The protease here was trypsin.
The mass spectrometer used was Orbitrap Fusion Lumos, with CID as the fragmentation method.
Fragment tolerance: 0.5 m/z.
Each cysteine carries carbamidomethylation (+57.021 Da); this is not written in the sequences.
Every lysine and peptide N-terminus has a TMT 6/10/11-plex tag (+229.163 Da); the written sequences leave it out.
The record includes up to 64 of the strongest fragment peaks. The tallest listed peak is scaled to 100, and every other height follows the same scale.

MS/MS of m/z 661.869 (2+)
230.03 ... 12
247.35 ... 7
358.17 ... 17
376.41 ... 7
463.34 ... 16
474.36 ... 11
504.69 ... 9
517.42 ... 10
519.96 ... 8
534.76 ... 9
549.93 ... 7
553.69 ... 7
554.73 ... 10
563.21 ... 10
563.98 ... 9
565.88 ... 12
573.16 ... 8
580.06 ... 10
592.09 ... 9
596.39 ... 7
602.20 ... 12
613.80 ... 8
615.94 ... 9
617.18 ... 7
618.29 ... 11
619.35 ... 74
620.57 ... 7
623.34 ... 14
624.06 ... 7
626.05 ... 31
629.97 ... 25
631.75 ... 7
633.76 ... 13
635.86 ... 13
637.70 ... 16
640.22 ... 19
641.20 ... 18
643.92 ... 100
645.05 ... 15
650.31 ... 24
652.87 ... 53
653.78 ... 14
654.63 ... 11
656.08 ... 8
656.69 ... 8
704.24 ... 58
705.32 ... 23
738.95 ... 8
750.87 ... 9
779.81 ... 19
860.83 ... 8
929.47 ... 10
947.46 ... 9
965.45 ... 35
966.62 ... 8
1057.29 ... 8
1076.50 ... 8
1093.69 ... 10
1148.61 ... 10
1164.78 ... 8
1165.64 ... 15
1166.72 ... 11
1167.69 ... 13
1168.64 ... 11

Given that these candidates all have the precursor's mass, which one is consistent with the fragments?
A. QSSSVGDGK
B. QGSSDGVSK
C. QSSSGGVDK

Select B (QGSSDGVSK).

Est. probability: 90%
Ion assignments:
358.17 → b1
376.41 → y1
463.34 → y2
474.36 → a3 or y8-H2O^2
619.35 → y4
652.87 → p-H2O^2
704.24 → b5
705.32 → b5 M+1
929.47 → b8-H2O
947.46 → b8
965.45 → y8
966.62 → y8 M+1